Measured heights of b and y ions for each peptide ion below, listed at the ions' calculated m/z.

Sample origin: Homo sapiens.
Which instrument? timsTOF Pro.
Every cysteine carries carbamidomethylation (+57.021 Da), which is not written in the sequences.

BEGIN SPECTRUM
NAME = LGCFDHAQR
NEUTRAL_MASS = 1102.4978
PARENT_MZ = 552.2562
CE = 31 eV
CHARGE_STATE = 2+
| ProductMz | RelativeIntensity | label |
| --- | --- | --- |
| 303.178 | 23 | y2 |
| 331.143 | 18 | b3 |
| 374.215 | 42 | y3 |
| 511.274 | 53 | y4 |
| 593.239 | 15 | b5 |
| 626.300 | 53 | y5 |
| 730.298 | 24 | b6 |
| 773.369 | 100 | y6 |
| 801.335 | 11 | b7 |
| 929.393 | 8 | b8 |
| 933.400 | 18 | y7 |
| 990.421 | 33 | y8 |
END SPECTRUM

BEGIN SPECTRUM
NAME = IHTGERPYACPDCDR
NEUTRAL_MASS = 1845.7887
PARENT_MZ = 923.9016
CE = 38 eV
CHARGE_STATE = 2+
| ProductMz | RelativeIntensity | label |
| --- | --- | --- |
| 251.150 | 100 | b2 |
| 450.177 | 25 | y3 |
| 565.203 | 26 | y4 |
| 694.363 | 59 | b6 |
| 954.479 | 51 | b8 |
| 1153.440 | 59 | y9 |
| 1397.627 | 27 | b12 |
END SPECTRUM

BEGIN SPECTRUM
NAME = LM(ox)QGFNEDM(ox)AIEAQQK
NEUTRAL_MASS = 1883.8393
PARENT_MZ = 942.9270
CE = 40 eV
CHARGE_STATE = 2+
| ProductMz | RelativeIntensity | label |
| --- | --- | --- |
| 261.127 | 67 | b2 |
| 275.171 | 73 | y2 |
| 389.185 | 35 | b3 |
| 403.230 | 78 | y3 |
| 446.207 | 62 | b4 |
| 474.267 | 100 | y4 |
| 593.275 | 67 | b5 |
| 603.310 | 94 | y5 |
| 707.318 | 29 | b6 |
| 716.394 | 53 | y6 |
| 787.431 | 73 | y7 |
| 836.361 | 32 | b7 |
| 951.388 | 14 | b8 |
| 1049.493 | 53 | y9 |
| 1169.460 | 66 | b10 |
| 1178.536 | 41 | y10 |
| 1282.544 | 68 | b11 |
| 1411.587 | 51 | b12 |
| 1496.669 | 66 | y13 |
END SPECTRUM

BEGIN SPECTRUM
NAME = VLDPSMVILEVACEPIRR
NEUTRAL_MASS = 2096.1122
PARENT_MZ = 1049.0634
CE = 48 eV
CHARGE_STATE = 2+
| ProductMz | RelativeIntensity | label |
| --- | --- | --- |
| 331.220 | 100 | y2 |
| 512.271 | 13 | b5 |
| 541.357 | 56 | y4 |
| 643.312 | 13 | b6 |
| 670.399 | 29 | y5 |
| 742.380 | 11 | b7 |
| 830.430 | 31 | y6 |
| 1129.578 | 12 | y9 |
END SPECTRUM

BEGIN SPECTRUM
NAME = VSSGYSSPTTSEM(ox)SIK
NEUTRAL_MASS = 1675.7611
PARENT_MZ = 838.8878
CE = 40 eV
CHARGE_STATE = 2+
| ProductMz | RelativeIntensity | label |
| --- | --- | --- |
| 260.197 | 83 | y2 |
| 347.229 | 100 | y3 |
| 668.289 | 72 | b7 |
| 710.339 | 95 | y6 |
| 1009.487 | 71 | y9 |
| 1096.519 | 13 | y10 |
| 1183.551 | 27 | y11 |
| 1346.614 | 95 | y12 |
| 1403.636 | 32 | y13 |
END SPECTRUM